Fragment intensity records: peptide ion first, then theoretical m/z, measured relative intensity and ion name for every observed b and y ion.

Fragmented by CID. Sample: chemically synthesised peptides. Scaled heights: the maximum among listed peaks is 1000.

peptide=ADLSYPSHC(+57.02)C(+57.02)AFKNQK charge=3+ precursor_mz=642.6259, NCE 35
(187.07,5) "b2"
(195.11,2) "y3^2+"
(259.16,1) "y4^2+"
(275.17,3) "y2"
(300.16,25) "b3"
(332.69,2) "y5^2+"
(368.21,3) "y6^2+"
(387.19,29) "b4"
(389.21,14) "y3"
(448.23,2) "y7^2+"
(516.22,3) "b9^2+"
(517.31,6) "y4"
(528.24,17) "y8^2+"
(550.25,44) "b5"
(596.77,16) "y9^2+"
(631.75,8) "b11^2+"
(640.29,1) "y10^2+"
(647.30,1) "b6"
(664.38,8) "y5"
(688.81,1000) "y11^2+"
(705.28,2) "b12^2+"
(734.34,1) "b7"
(735.41,5) "y6"
(770.35,445) "y12^2+"
(813.86,642) "y13^2+"
(826.35,1) "b14^2+"
(870.40,236) "y14^2+"
(871.39,56) "b8"
(890.38,6) "b15^2+"
(895.45,5) "y7"
(927.92,40) "y15^2+"
(1031.43,2) "b9"
(1055.48,6) "y8"
(1262.49,1) "b11"
(1409.56,2) "b12"

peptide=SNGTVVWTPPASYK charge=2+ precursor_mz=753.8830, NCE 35
(259.10,7) "b3"
(310.18,25) "y2"
(360.15,28) "b4"
(382.20,1) "y7^2+"
(397.21,60) "y3"
(459.22,87) "b5"
(468.25,6) "y4"
(475.24,1) "y8^2+"
(558.29,135) "b6"
(565.30,31) "y5"
(574.31,7) "y10^2+"
(624.83,15) "y11^2+"
(653.35,36) "y12^2+"
(662.35,1000) "y6"
(710.37,37) "y13^2+"
(763.40,604) "y7"
(845.42,289) "b8"
(942.47,9) "b9"
(949.48,967) "y8"
(1039.52,3) "b10"
(1048.55,706) "y9"
(1110.56,45) "b11"
(1147.61,126) "y10"
(1197.59,34) "b12"
(1248.66,17) "y11"
(1305.68,21) "y12"
(1360.65,33) "b13"
(1419.73,1) "y13"

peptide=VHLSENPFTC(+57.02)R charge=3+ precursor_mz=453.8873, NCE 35
(175.12,14) "y1"
(218.60,9) "y3^2+"
(219.13,8) "b4^2+"
(237.13,27) "b2"
(283.65,13) "b5^2+"
(292.14,12) "y4^2+"
(335.15,68) "y2"
(340.66,1000) "y5^2+"
(340.67,1000) "b6^2+"
(350.22,29) "b3"
(389.20,248) "b7^2+"
(397.68,34) "y6^2+"
(436.20,562) "y3"
(437.25,116) "b4"
(462.73,83) "b8^2+"
(513.26,56) "b9^2+"
(562.26,92) "y9^2+"
(566.29,64) "b5"
(583.27,98) "y4"
(680.32,595) "y5"
(680.34,595) "b6"
(777.39,17) "b7"
(794.36,3) "y6"
(924.46,4) "b8"

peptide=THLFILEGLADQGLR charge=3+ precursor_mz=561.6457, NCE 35
(173.12,1) "y3^2+"
(175.12,66) "y1"
(237.15,11) "y4^2+"
(239.11,10) "b2"
(250.14,1) "b4^2+"
(288.20,94) "y2"
(294.66,17) "y5^2+"
(330.18,97) "y6^2+"
(345.22,296) "y3"
(352.20,5) "b3"
(363.22,37) "b6^2+"
(386.72,81) "y7^2+"
(415.23,158) "y8^2+"
(427.74,109) "b7^2+"
(456.25,187) "b8^2+"
(473.28,139) "y4"
(479.75,106) "y9^2+"
(499.27,355) "b4"
(512.79,697) "b9^2+"
(536.29,19) "y10^2+"
(548.31,1000) "b10^2+"
(588.31,804) "y5"
(592.84,5) "y11^2+"
(605.83,97) "b11^2+"
(612.35,66) "b5"
(659.35,863) "y6"
(666.37,4) "y12^2+"
(669.86,226) "b12^2+"
(698.37,150) "b13^2+"
(725.43,91) "b6"
(754.91,451) "b14^2+"
(772.43,47) "y7"
(829.45,110) "y8"
(854.48,127) "b7"
(911.50,346) "b8"
(958.50,25) "y9"
(1024.58,75) "b9"
(1071.58,1) "y10"
(1095.62,12) "b10"
(1210.65,9) "b11"
(1395.73,2) "b13"

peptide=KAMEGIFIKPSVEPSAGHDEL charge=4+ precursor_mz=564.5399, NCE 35
(166.09,1) "b3^2+"
(200.14,4) "b2"
(257.12,3) "y4^2+"
(259.13,2) "b5^2+"
(261.14,8) "y2"
(315.67,17) "b6^2+"
(321.15,11) "y6^2+"
(331.18,5) "b3"
(340.20,6) "b9^3+"
(364.66,4) "y7^2+"
(372.55,6) "b10^3+"
(376.17,11) "y3"
(389.20,28) "b7^2+"
(401.56,59) "b11^3+"
(413.19,713) "y8^2+"
(434.58,11) "b12^3+"
(445.74,13) "b8^2+"
(455.89,59) "y13^3+"
(460.22,17) "b4"
(477.60,203) "b13^3+"
(477.71,203) "y9^2+"
(509.95,32) "b14^3+"
(513.23,21) "y4"
(517.24,33) "b5"
(527.25,261) "y10^2+"
(538.96,54) "b15^3+"
(542.61,50) "y15^3+"
(558.32,10) "b10^2+"
(570.25,34) "y5"
(580.31,2) "y16^3+"
(599.31,8) "y17^3+"
(601.83,64) "b11^2+"
(619.29,8) "y12^2+"
(627.33,7) "b18^3+"
(630.33,134) "b6"
(641.29,90) "y6"
(642.33,54) "y18^3+"
(651.37,235) "b12^2+"
(665.67,23) "b19^3+"
(683.34,73) "y13^2+"
(715.89,1000) "b13^2+"
(728.32,31) "y7"
(764.42,8) "b14^2+"
(777.40,27) "b7"
(825.37,121) "y8"
(843.45,6) "b16^2+"
(890.48,88) "b8"
(898.46,4) "y17^2+"
(940.49,3) "b18^2+"
(954.42,4) "y9"
(962.99,2) "y18^2+"
(1018.58,4) "b9"
(1028.51,1) "y19^2+"
(1053.48,1) "y10"
(1062.53,1) "b20^2+"
(1115.63,1) "b10"
(1202.66,1) "b11"
(1237.57,1) "y12"

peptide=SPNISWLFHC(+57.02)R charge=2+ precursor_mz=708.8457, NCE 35
(299.14,72) "b3"
(335.15,150) "y2"
(412.22,128) "b4"
(459.72,10) "y6^2+"
(472.21,265) "y3"
(499.25,54) "b5"
(503.24,42) "y7^2+"
(541.77,9) "b9^2+"
(559.78,69) "y8^2+"
(616.80,325) "y9^2+"
(619.28,520) "y4"
(621.79,39) "b10^2+"
(665.33,287) "y10^2+"
(685.33,84) "b6"
(732.36,354) "y5"
(798.41,81) "b7"
(918.44,384) "y6"
(945.48,55) "b8"
(1005.47,1000) "y7"
(1082.54,139) "b9"
(1118.56,153) "y8"
(1232.60,62) "y9"
(1242.57,59) "b10"
(1329.65,2) "y10"

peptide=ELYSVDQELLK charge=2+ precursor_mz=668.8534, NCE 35
(243.13,56) "b2"
(260.20,54) "y2"
(373.21,39) "y6^2+"
(373.28,39) "y3"
(406.20,37) "b3"
(422.74,3) "y7^2+"
(466.26,15) "y8^2+"
(493.23,26) "b4"
(502.32,81) "y4"
(547.79,411) "y9^2+"
(592.30,40) "b5"
(604.33,12) "y10^2+"
(630.38,104) "y5"
(707.32,15) "b6"
(745.41,1000) "y6"
(835.38,13) "b7"
(844.48,271) "y7"
(931.51,562) "y8"
(964.43,11) "b8"
(1077.51,32) "b9"
(1094.57,238) "y9"
(1190.59,39) "b10"

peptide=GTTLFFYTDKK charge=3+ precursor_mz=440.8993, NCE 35
(138.11,23) "y2^2+"
(147.11,13) "y1"
(159.08,50) "b2"
(246.14,7) "y4^2+"
(260.12,17) "b3"
(275.21,60) "y2"
(327.68,33) "y5^2+"
(373.21,17) "b4"
(390.23,10) "y3"
(401.21,23) "y6^2+"
(474.74,65) "y7^2+"
(491.28,28) "y4"
(520.28,16) "b5"
(531.29,131) "y8^2+"
(581.81,1000) "y9^2+"
(587.79,18) "b10^2+"
(632.33,85) "y10^2+"
(654.35,11) "y5"
(667.34,2) "b6"
(801.41,1) "y6"
(830.41,1) "b7"
(948.48,1) "y7"
(1046.48,7) "b9"

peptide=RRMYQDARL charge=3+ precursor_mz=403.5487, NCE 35
(132.10,7) "y1"
(157.11,13) "b2^2+"
(180.12,1) "y3^2+"
(222.63,9) "b3^2+"
(288.20,8) "y2"
(304.16,15) "b4^2+"
(313.21,12) "b2"
(359.24,483) "y3"
(368.19,61) "b5^2+"
(425.70,1000) "b6^2+"
(444.25,2) "b3"
(461.22,32) "b7^2+"
(474.27,76) "y4"
(526.77,7) "y8^2+"
(539.27,30) "b8^2+"
(602.33,19) "y5"
(607.31,11) "b4"
(735.37,2) "b5"
(765.39,6) "y6"
(850.40,1) "b6"
(896.43,4) "y7"
(921.44,1) "b7"